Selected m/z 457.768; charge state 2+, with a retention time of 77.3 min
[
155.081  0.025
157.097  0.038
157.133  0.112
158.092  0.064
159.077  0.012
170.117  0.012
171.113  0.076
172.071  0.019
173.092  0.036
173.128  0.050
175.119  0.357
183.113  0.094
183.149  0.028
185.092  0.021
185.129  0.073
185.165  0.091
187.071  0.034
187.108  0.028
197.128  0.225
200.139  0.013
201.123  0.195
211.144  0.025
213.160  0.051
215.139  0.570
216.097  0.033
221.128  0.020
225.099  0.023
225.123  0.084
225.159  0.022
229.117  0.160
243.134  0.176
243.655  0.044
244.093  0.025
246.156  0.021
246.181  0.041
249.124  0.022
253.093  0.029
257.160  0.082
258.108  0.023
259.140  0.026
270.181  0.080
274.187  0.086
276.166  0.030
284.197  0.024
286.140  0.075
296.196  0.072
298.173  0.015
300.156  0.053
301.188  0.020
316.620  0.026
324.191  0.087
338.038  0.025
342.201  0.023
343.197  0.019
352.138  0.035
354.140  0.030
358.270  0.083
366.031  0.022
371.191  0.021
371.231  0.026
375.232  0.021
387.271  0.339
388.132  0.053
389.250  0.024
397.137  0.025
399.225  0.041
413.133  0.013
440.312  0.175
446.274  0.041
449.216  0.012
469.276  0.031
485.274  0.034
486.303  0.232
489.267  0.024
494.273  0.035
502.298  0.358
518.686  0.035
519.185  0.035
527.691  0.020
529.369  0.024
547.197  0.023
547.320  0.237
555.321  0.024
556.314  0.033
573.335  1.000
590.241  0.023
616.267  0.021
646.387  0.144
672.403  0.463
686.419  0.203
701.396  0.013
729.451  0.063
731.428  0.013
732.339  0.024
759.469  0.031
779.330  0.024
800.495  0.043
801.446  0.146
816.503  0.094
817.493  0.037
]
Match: ELVADIVR
Conf.: 99%
Mods: none; Elemental formula: C40H71N11O13; Explained intensity: 56%; Bonds covered: 6 of 7; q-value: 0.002; Protein's organism: Ruegeria pomeroyi
Identified fragments: 158.092 is y1-NH3, 159.077 is internal AD-CO, 171.113 is internal VA, 175.119 is y1, 185.165 is internal LV-CO, 187.071 is internal AD, 201.123 is internal DI-CO, 213.160 is internal LV, 215.139 is a2, 225.123 is b2-H2O, 229.117 is internal DI, 243.134 is b2, 257.160 is y2-NH3, 274.187 is y2, 284.197 is internal LVA, 286.140 is internal VAD, 300.156 is internal ADI, 324.191 is b3-H2O, 342.201 is b3, 387.271 is y3, 399.225 is internal LVAD, 485.274 is y4-NH3, 502.298 is y4, 555.321 is y5-H2O, 556.314 is y5-NH3, 573.335 is y5, 672.403 is y6

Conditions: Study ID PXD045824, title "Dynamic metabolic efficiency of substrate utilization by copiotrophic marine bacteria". Species in the dataset: Alteromonas macleodii and Ruegeria pomeroyi DSS-3. Sample conditions: strain: DSS-3; material: cells; medium: acetate. Protease for the digest: trypsin. What were the spectra measured on? Orbitrap Fusion.